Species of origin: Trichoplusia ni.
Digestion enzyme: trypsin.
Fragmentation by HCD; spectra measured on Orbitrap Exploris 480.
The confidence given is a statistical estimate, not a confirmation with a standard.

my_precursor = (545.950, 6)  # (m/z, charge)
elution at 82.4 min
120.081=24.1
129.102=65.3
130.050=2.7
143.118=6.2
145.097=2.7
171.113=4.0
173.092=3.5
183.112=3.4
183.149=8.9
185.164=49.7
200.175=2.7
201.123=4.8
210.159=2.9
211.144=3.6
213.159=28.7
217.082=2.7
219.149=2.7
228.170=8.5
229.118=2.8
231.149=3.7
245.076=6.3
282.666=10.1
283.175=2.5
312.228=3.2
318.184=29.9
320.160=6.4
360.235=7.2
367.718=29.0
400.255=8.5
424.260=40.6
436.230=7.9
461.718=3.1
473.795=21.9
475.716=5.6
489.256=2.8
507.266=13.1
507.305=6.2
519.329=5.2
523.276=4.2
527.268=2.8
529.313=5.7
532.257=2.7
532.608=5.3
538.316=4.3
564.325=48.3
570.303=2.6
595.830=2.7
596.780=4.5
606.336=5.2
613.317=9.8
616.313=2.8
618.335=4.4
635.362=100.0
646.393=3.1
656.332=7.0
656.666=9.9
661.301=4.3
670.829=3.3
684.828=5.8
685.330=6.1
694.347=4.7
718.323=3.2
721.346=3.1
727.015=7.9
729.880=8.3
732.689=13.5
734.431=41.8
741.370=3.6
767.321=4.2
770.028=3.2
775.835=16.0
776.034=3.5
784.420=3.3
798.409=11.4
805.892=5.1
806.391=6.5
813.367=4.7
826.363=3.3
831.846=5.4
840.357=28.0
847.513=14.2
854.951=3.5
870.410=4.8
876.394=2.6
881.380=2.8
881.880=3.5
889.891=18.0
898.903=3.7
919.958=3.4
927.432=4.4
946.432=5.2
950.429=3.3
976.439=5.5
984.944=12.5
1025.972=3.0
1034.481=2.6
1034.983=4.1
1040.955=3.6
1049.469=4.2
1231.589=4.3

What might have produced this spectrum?
KVTAFVPRDGC[Carbamidomethyl]LNHIEENDEVLVAGFGRK (prob. 0.99)

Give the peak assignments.
360.235: y3, 507.305: y4, 564.325: y5, 282.666: y5(2+), 635.362: y6, 318.184: y6(2+), 734.431: y7, 367.718: y7(2+), 847.513: y8, 424.260: y8(2+), 283.175: y8(3+), 473.795: y9(2+), 538.316: y10(2+), 595.830: y11(2+), 228.170: b2, 400.255: b4, 646.393: b6, 616.313: b11(2+), 729.880: b13(2+), 798.409: b14(2+), 532.608: b14(3+), 854.951: b15(2+), 570.303: b15(3+), 613.317: b16(3+), 656.332: b17(3+), 694.347: b18(3+), 732.689: b19(3+), 129.102: y1-H2O, 618.335: y6-NH3, 210.159: b2-H2O, 211.144: b2-NH3, 529.313: b5-H2O, 200.175: a2, 143.118: int(VA-CO), 145.097: int(TA-CO), 171.113: int(VA), 173.092: int(TA), 183.112: int(VT-H2O), 185.164: int(VL-CO), 201.123: int(VT), 213.159: int(VL), 217.082: int(DE-CO), 229.118: int(EV), 245.076: int(DE), 312.228: int(VLV), 320.160: int(TAF), 120.081: imm F, 656.666: b17(3+)+i

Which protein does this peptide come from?
Small ribosomal subunit protein uS12 (LOC113494599, A0A7E5VKI7), residues 80 to 108.

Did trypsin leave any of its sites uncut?
3 in total, after K1, R8 and R28.